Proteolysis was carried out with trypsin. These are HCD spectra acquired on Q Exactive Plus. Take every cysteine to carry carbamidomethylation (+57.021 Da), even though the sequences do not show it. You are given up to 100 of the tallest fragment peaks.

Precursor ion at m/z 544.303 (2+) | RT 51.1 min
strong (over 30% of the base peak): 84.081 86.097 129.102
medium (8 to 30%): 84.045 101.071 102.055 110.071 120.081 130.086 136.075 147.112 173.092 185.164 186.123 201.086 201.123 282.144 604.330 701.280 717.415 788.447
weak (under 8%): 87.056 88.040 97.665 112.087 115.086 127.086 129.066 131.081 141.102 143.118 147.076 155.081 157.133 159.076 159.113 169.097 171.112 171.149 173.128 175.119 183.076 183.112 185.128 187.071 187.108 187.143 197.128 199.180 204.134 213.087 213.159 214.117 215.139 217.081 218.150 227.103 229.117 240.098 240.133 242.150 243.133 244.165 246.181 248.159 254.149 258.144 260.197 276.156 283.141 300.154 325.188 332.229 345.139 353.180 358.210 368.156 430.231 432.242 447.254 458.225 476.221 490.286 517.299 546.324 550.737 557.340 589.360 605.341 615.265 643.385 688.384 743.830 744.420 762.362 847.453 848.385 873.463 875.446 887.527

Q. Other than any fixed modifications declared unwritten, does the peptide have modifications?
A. No.

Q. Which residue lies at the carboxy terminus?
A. Residue: lysine (K).

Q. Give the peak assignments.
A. y_1 at 147.112; y_2 at 260.197; y_4 at 517.299; y_5 at 604.330; y_6 at 717.415; y_7 at 788.447; y_8 at 887.527; b_2 at 201.086; b_3 at 300.154; y_1-H2O at 129.102; y_1-NH3 at 130.086; b_2-H2O at 183.076; b_3-H2O at 282.144; b_4-H2O at 353.180; a_1 at 102.055; a_2 at 173.092; int(AVA) at 242.150; int(SEQ) at 345.139; int(ISEQ) at 458.225; immonium E-H2O at 84.045; immonium K-NH3 at 84.081; immonium L/I at 86.097; immonium Q at 101.071

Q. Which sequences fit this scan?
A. EAVAISEQIK
Conf.: 99%
Not ruled out: none in contention

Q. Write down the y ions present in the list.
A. y1, y2, y4, y5, y6, y7 and y8.

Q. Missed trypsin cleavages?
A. There are none.

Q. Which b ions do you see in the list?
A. b2 and b3.